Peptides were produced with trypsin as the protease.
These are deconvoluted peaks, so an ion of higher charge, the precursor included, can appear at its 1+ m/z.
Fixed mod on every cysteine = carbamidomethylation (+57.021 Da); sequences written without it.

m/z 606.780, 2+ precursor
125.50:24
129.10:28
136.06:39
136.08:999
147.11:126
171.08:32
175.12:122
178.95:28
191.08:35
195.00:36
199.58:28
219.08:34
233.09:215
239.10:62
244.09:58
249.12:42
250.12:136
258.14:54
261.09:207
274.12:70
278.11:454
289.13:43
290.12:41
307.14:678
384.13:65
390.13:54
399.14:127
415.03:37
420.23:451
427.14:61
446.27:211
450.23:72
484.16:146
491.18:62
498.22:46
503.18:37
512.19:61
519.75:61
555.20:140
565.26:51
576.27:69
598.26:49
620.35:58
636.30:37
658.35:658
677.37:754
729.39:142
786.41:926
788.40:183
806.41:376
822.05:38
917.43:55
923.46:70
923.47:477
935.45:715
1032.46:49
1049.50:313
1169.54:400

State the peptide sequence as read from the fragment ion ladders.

The neutral mass of the precursor (m/z 606.780, 2+) is 1211.545 Da.

Starting from water plus a proton (19.018), the y series reads from the C-terminus:
y1 147.11: +128.09 = K
y2 307.14: +160.03 = C(+57.02)
y3 420.23: +113.09 = L/I
y5 620.35: +200.12 = maybe L/I + S, or T + V; order not shown
y6 677.37: +57.02 = G
y7 806.41: +129.04 = E
y8 935.45: +129.04 = E
y9 1049.50: +114.05 = N
Taking the last y ion from MH+ leaves 163.05 = Y

Together the steps give YNEEG[gap 200.12]LCK, with each open stretch written as its mass. Read L as L or I.

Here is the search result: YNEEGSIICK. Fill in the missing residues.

SI accounts for the 200.12 gap (calc. 200.116).
Its calculated mass is 1211.549 Da, and the precursor gives 1211.545.

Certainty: 99%
Matched peaks: 129.10 -> y1-H2O | 136.08 -> imm(Y) | 147.11 -> y1 | 244.09 -> NE internal | 250.12 -> a2 | 258.14 -> GSI internal | 261.09 -> b2-NH3 | 274.12 -> IC internal | 278.11 -> b2 | 289.13 -> y2-H2O | 290.12 -> y2-NH3 | 307.14 -> y2 | 390.13 -> b3-NH3 | 420.23 -> y3 | 620.35 -> y5 | 677.37 -> y6 | 788.40 -> y7-H2O | 806.41 -> y7 | 917.43 -> y8-H2O | 935.45 -> y8 | 1032.46 -> y9-NH3 | 1049.50 -> y9